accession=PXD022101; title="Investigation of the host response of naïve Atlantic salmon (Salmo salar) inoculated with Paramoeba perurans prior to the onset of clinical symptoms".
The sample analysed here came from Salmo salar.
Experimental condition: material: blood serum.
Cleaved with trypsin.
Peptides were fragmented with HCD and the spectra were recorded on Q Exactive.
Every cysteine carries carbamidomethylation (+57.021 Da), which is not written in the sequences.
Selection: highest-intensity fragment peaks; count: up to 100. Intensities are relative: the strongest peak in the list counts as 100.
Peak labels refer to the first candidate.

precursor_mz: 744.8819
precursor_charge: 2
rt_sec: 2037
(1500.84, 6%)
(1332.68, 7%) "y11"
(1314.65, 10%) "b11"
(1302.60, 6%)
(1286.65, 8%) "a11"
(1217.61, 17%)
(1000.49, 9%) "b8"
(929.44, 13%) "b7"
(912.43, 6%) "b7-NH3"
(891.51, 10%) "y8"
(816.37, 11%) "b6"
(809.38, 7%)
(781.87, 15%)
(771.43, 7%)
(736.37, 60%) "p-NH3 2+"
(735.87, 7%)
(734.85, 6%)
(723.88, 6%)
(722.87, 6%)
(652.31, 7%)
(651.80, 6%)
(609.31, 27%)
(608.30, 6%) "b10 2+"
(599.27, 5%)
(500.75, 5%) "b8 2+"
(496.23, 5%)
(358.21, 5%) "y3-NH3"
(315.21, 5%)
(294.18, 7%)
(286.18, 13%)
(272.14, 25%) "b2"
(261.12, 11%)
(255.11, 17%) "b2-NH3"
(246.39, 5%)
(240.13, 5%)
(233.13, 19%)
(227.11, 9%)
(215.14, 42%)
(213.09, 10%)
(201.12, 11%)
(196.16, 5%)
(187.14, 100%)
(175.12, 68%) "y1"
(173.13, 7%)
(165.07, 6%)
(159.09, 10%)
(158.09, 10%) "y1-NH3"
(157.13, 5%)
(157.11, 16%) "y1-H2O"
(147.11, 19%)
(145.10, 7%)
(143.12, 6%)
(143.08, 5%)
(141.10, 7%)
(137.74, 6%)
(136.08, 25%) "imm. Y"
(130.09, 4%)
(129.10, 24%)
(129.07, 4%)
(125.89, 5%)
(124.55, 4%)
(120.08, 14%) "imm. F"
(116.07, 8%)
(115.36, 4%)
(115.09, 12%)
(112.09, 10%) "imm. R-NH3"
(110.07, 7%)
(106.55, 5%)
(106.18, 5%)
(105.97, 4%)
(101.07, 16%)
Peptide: RDYYFALANTVR
Certainty: 99%
Modifications: none; Share of listed intensity explained: 38%; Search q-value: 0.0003; Neutral mass: 1487.749 Da; Residues whose order the peaks leave open: F5-A6, N9-T10